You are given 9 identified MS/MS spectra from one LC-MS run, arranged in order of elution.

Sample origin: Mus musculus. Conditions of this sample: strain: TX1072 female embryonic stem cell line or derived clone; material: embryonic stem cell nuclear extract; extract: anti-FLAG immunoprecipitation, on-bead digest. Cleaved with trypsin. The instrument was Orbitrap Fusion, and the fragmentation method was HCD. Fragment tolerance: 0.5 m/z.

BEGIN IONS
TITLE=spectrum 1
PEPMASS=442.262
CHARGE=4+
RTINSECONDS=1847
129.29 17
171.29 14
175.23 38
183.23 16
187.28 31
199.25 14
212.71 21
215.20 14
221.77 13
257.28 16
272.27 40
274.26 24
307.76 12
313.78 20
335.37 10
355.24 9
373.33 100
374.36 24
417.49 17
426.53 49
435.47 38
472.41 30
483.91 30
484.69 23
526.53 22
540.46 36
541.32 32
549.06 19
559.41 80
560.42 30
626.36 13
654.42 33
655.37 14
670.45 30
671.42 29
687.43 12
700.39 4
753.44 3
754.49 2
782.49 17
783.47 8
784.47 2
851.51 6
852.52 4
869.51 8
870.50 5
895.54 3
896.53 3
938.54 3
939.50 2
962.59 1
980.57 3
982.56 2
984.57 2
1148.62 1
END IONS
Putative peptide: ERSPALKSPLQSVVVR - 99%
Calculated mass: 1765.0210 Da | Backbone bonds with an ion: 10 of 15 | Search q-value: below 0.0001 | Order not fixed by the main ion series: E1-L6
Peak assignments:
175.23: y1
274.26: y2
373.33: y3
472.41: y4
559.41: y5
687.43: y6
984.57: y9
654.42: b6
782.49: b7
869.51: b8
435.47: b8^2
483.91: b9^2
540.46: b10^2
257.28: y2-NH3
670.45: y6-NH3
851.51: b8-H2O
187.28: b3^2 or y3^2
355.24: b3-H2O or y3-H2O
374.36: y3 iso1
560.42: y5 iso1
655.37: b6 iso1
783.47: b7 iso1
870.50: b8 iso1

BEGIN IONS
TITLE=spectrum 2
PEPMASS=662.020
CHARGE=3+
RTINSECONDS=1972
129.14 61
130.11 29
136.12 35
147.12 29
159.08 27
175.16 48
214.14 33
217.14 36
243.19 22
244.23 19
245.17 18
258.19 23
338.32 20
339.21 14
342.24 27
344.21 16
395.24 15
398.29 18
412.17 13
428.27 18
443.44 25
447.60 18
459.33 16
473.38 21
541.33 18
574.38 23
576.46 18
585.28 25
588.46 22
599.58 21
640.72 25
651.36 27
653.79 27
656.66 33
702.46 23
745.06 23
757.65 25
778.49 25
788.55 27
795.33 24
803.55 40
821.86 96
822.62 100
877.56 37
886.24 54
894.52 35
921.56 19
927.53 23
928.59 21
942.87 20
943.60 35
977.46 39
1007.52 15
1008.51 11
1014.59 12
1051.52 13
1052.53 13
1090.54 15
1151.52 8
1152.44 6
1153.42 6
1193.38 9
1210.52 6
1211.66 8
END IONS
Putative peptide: VNQPDRIALSSTQDALQK - 99%
Calculated mass: 1983.0385 Da | Backbone bonds with an ion: 10 of 17 | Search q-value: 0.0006 | Order not fixed by the main ion series: V1-N2, P4-I7, A15-Q17
Peak assignments:
147.12: y1
459.33: y4
574.38: y5
702.46: y6
803.55: y7
977.46: y9
1090.54: y10
821.86: y15^2
886.24: y16^2
214.14: b2
342.24: b3
412.17: b7^2
894.52: b8
1007.52: b9
129.14: y1-H2O
258.19: y2-NH3
1008.51: b9 iso1

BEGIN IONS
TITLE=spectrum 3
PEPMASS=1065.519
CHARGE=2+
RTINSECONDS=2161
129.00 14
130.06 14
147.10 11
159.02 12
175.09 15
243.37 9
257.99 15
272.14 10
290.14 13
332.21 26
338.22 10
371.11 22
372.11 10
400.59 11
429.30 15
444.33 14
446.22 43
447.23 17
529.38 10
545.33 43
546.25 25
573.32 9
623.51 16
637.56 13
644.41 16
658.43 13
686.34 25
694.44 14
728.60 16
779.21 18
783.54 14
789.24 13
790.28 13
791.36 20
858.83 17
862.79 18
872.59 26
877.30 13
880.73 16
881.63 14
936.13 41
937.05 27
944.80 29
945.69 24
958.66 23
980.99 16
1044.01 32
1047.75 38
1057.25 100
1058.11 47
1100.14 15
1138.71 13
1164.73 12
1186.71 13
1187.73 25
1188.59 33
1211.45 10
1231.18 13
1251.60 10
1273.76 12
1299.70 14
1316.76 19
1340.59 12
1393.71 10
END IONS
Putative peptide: IEQWEQEHSTAFVVNGQK - 99%
Calculated mass: 2129.0178 Da | Backbone bonds with an ion: 11 of 17 | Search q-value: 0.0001 | Order not fixed by the main ion series: I1-E2, W4-E5, H8-A11, G16-Q17
Peak assignments:
147.10: y1
332.21: y3
446.22: y4
545.33: y5
644.41: y6
791.36: y7
1187.73: y11
1316.76: y12
880.73: y15^2
944.80: y16^2
243.37: b2
371.11: b3
686.34: b5
429.30: y4-NH3
1299.70: y12-NH3
1251.60: b10-NH3
529.38: a4
658.43: a5
159.02: imm(W)
447.23: y4 iso1

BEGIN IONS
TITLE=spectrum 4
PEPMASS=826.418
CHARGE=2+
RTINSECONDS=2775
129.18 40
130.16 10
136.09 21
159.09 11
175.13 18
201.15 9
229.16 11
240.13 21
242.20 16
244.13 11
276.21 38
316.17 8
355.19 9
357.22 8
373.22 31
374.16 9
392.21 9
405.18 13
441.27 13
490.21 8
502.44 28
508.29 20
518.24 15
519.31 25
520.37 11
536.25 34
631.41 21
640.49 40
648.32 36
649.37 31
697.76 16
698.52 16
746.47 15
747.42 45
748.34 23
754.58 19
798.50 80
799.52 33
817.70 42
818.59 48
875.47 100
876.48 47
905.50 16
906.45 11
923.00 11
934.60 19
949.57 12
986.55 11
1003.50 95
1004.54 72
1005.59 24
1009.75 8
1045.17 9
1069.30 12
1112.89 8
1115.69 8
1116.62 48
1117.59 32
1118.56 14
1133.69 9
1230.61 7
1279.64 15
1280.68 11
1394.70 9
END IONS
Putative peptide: GSLDYLKQVENETR - 99%
Calculated mass: 1650.8213 Da | Backbone bonds with an ion: 12 of 13 | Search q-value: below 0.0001 | Order not fixed by the main ion series: G1-S2
Peak assignments:
175.13: y1
276.21: y2
405.18: y3
519.31: y4
648.32: y5
747.42: y6
875.47: y7
1003.50: y8
502.44: y8^2
1116.62: y9
1279.64: y10
640.49: y10^2
1394.70: y11
754.58: y12^2
373.22: b4
536.25: b5
905.50: b8
1133.69: b10
240.13: b3-H2O
355.19: b4-H2O
518.24: b5-H2O
1115.69: b10-H2O
1230.61: b11-NH3
508.29: a5
631.41: b6-H2O or y10-H2O^2
986.55: b9-H2O or y8-NH3
817.70: precursor-H2O^2
136.09: imm(Y)
374.16: b4 iso1
520.37: y4 iso1
748.34: y6 iso1
876.48: y7 iso1
906.45: b8 iso1
1117.59: y9 iso1
1280.68: y10 iso1

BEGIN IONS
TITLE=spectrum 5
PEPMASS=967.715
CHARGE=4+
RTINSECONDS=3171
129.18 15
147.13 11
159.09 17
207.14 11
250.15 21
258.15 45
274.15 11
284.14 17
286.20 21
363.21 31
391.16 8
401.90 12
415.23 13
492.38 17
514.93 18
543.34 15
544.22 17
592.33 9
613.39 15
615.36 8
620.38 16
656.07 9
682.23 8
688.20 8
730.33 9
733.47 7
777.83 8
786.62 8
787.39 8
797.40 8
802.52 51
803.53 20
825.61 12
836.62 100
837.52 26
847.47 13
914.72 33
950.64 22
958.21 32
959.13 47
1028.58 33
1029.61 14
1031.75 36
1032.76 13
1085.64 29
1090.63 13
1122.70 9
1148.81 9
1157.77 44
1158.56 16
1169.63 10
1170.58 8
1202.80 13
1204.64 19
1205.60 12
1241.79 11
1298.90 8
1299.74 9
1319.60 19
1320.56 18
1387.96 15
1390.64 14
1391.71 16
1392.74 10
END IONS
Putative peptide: VAQKGEPSPTWESNITEKESDPADGEGPEPLSSALSK - 90%
Calculated mass: 3866.8334 Da | Backbone bonds with an ion: 11 of 36 | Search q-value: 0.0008 | Order not fixed by the main ion series: V1-E6, P7-S8, P9-N14, T16-D21, P22-A23, D24-E26, P28-E29, P30-L31, S32-S36
Peak assignments:
147.13: y1
592.33: y6
802.52: y8
401.90: y8^2
1028.58: y10
514.93: y10^2
1085.64: y11
543.34: y11^2
777.83: y16^2
1122.70: y22^2
786.62: y23^3
613.39: b6
797.40: b8
1157.77: b21^2
1241.79: b23^2
129.18: y1-H2O
1148.81: b21-H2O^2
159.09: imm(W)
803.53: y8 iso1
1029.61: y10 iso1

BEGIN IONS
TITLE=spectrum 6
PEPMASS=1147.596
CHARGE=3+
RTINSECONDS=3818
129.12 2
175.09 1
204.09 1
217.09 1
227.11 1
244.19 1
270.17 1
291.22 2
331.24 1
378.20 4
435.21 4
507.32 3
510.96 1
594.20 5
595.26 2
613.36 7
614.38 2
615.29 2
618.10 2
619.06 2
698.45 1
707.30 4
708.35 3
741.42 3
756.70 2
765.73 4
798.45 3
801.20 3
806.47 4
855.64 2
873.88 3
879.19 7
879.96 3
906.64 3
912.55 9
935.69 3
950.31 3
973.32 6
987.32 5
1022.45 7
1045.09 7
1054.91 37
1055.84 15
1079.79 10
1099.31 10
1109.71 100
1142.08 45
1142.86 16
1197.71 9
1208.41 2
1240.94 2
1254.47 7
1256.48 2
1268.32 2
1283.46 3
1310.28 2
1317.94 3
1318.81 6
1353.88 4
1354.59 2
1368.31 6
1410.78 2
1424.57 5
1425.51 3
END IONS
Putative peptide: DYRPVHYFRPVVAATAENAHVLQVLSESSGK - 99%
Calculated mass: 3439.7637 Da | Backbone bonds with an ion: 15 of 30 | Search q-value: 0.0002 | Order not fixed by the main ion series: P4-E17, H20-V21
Peak assignments:
204.09: y2
378.20: y4
507.32: y5
594.20: y6
707.30: y7
806.47: y8
1354.59: y13
1054.91: y29^3
1109.71: y30^3
435.21: b3
987.32: b17^2
1079.79: b19^2
1197.71: b21^2
1254.47: b22^2
1424.57: b25^2
1099.31: b30^3
129.12: y1-H2O
613.36: b5-H2O
595.26: y6 iso1
614.38: b5-H2O iso1

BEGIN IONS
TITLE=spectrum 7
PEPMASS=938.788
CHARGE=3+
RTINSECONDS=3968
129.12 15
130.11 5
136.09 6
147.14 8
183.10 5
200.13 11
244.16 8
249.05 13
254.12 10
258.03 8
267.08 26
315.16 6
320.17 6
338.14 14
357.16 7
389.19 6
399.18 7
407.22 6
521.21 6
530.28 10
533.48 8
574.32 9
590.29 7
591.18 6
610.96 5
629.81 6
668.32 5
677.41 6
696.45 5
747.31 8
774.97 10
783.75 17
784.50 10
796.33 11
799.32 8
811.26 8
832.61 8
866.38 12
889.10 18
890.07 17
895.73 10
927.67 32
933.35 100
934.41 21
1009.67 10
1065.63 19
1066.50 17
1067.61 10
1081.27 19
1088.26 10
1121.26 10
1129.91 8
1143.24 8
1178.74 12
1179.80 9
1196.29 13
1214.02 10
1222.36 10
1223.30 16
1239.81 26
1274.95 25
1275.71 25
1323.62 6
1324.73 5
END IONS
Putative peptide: EHASNEQQLDAVNEAIKAYEGQIEK - 99%
Calculated mass: 2813.3468 Da | Backbone bonds with an ion: 12 of 24 | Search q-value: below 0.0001 | Order not fixed by the main ion series: S4-E6, Q8-E14, K17-A18, Y19-E20, G21-Q22, I23-E24
Peak assignments:
147.14: y1
389.19: y3
574.32: y5
866.38: y7
1065.63: y9
533.48: y9^2
1178.74: y10
590.29: y10^2
1274.95: y23^2
895.73: y24^3
267.08: b2
338.14: b3
668.32: b6
796.33: b7
783.75: b14^2
1121.26: b20^2
1214.02: b22^2
129.12: y1-H2O
249.05: b2-H2O
320.17: b3-H2O
407.22: b4-H2O
521.21: b5-H2O
136.09: imm(Y)
1179.80: y10 iso1

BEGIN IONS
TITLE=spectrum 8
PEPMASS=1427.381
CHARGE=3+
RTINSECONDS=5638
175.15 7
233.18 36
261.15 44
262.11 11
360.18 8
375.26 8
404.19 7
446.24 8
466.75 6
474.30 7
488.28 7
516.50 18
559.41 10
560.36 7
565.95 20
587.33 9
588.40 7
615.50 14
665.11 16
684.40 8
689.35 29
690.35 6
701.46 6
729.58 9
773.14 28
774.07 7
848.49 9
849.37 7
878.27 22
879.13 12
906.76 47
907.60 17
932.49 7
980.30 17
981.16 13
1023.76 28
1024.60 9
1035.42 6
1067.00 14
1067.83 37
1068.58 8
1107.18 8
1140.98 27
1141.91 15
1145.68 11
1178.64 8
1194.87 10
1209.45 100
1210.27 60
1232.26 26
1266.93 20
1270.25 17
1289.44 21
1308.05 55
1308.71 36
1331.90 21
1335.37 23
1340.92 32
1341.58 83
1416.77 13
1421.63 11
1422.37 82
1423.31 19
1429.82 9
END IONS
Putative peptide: LFVGGLNFNTDEQALEDHFSSFGPISEVVVVKDRETQR - 99%
Calculated mass: 4279.1186 Da | Backbone bonds with an ion: 26 of 37 | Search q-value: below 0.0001 | Order not fixed by the main ion series: L1-F2, T10-D11, E12-E16, P24-I25, K32-D33, R34-E35, T36-Q37
Peak assignments:
175.15: y1
404.19: y3
689.35: y5
932.49: y7
466.75: y7^2
516.50: y8^2
565.95: y9^2
615.50: y10^2
665.11: y11^2
729.58: y12^2
773.14: y13^2
878.27: y15^2
906.76: y16^2
980.30: y17^2
1023.76: y18^2
1067.00: y19^2
1140.98: y20^2
1209.45: y21^2
1266.93: y22^2
1107.18: y29^3
1232.26: y32^3
1308.05: y35^3
1340.92: y36^3
261.15: b2
360.18: b3
474.30: b5
587.33: b6
701.46: b7
848.49: b8
1178.64: b11
684.40: b7-NH3
233.18: a2
446.24: a5
559.41: a6
1421.63: precursor-H2O^3
690.35: y5 iso1

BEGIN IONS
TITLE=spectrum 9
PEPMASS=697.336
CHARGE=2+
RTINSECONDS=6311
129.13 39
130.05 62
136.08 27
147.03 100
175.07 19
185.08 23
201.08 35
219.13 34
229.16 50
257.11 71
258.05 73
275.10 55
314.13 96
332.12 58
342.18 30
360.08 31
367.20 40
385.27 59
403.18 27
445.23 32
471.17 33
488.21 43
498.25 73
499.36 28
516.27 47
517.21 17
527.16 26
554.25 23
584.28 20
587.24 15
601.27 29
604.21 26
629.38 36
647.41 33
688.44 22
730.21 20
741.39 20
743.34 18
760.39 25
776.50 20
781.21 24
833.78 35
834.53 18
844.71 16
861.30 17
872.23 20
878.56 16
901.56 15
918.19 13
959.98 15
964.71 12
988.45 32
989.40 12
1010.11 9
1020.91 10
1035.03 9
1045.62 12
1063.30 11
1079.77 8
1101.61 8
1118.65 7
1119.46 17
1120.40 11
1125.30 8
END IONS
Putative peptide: MSILAMINNMQQ - 99%
Calculated mass: 1392.6564 Da | Backbone bonds with an ion: 9 of 11 | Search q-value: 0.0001 | Order not fixed by the main ion series: M1-S2
Peak assignments:
147.03: y1
275.10: y2
219.13: b2
332.12: b3
445.23: b4
516.27: b5
647.41: b6
760.39: b7
988.45: b9
1119.46: b10
129.13: y1-H2O
257.11: y2-H2O
861.30: y7-NH3
201.08: b2-H2O
314.13: b3-H2O
498.25: b5-H2O
688.44: precursor-H2O^2
499.36: b5-H2O iso1
517.21: b5 iso1
989.40: b9 iso1
1120.40: b10 iso1